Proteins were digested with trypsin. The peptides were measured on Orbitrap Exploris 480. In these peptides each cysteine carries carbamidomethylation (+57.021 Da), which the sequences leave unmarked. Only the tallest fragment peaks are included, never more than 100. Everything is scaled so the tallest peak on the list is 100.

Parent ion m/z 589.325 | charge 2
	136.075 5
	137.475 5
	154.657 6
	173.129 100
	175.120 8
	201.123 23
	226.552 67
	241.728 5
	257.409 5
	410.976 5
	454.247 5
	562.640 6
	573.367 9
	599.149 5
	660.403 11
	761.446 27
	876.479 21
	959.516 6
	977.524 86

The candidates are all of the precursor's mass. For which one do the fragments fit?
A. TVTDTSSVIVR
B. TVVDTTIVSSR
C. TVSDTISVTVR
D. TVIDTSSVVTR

TVTDTSSVIVR, listed as A. Totals of matched b and y ions: 7 for A, 3 for B, 3 for C and 3 for D.

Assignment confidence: very high
What each peak is:
mz,ion
173.129,a2
175.120,y1
201.123,b2
573.367,y5
660.403,y6
761.446,y7
876.479,y8
959.516,y9-H2O
977.524,y9